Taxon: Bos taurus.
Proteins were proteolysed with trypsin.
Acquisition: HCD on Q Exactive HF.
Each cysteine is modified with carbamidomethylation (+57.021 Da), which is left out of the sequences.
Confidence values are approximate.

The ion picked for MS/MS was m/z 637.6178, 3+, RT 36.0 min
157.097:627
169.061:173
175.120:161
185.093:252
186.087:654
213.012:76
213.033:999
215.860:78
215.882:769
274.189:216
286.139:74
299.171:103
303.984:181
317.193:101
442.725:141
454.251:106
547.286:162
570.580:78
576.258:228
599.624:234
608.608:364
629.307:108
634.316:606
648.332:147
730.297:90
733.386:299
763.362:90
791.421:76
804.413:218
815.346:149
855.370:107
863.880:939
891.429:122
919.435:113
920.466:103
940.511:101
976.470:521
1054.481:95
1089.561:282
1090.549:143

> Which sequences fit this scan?
SPPGLCNMYQDGHHAAR
P(correct): 0.99
Other candidates: none close

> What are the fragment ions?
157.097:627 [a(2)]
169.061:173 [n/a]
175.120:161 [y(1)]
185.093:252 [b(2)]
186.087:654 [n/a]
213.012:76 [n/a]
213.033:999 [n/a]
215.860:78 [n/a]
215.882:769 [n/a]
274.189:216 [n/a]
286.139:74 [n/a]
299.171:103 [n/a]
303.984:181 [n/a]
317.193:101 [y(3)]
442.725:141 [n/a]
454.251:106 [y(4)]
547.286:162 [n/a]
570.580:78 [n/a]
576.258:228 [y(15)+++]
599.624:234 [n/a]
608.608:364 [y(16)+++]
629.307:108 [n/a]
634.316:606 [n/a]
648.332:147 [y(6)]
730.297:90 [y(12)++]
733.386:299 [n/a]
763.362:90 [y(7)]
791.421:76 [n/a]
804.413:218 [n/a]
815.346:149 [y(14)++]
855.370:107 [y(15)-NH3++]
863.880:939 [y(15)++]
891.429:122 [y(8)]
919.435:113 [n/a]
920.466:103 [n/a]
940.511:101 [n/a]
976.470:521 [n/a]
1054.481:95 [y(9)]
1089.561:282 [n/a]
1090.549:143 [n/a]
Another precursor seems to contribute: GQLGDAVSGTDVR (2+), giving b(2) 186.087, y(2) 274.189, b(3) 299.171, y(5) 547.286, y(6) 634.316, y(7) 733.386, y(10) 976.470